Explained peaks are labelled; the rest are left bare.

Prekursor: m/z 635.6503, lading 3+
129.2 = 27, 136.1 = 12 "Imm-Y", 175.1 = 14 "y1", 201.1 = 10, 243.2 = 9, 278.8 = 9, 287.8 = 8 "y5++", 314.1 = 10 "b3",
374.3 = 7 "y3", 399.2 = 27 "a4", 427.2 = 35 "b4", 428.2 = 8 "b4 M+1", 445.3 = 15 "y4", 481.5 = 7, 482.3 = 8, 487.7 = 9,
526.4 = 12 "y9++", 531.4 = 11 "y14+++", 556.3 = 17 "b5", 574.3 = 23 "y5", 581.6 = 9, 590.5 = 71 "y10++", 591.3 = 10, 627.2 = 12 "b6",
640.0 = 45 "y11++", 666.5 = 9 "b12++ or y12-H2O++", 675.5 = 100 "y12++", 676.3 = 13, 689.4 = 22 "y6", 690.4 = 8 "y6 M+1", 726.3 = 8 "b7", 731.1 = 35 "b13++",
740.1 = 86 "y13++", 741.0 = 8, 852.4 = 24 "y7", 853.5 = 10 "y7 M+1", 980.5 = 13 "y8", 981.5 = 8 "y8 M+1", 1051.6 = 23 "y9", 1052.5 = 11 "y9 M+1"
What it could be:
1. [Gln->pyro-Glu]-QSDLEAVKAQYDEAAKR [almost certain]
PTMs: cyclisation to pyroglutamate on the N-terminus
Formula: C81H129N23O30
Mass error: +0.8 ppm
Explained intensity: 85%
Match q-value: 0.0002
Protein: DNA-directed RNA polymerase subunit beta (rpoB, A0ABU5LLR7)
Residues the ladder does not order: Q1-D3, A15-K16

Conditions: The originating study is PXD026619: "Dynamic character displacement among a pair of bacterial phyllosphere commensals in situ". Organisms in this study: Rhizobium sp. Leaf68 and Sphingomonas sp. Leaf257. The protease here was trypsin. Note that the data were acquired on Orbitrap Fusion with HCD fragmentation. Fragment masses are of low resolution, good to about 0.5 m/z.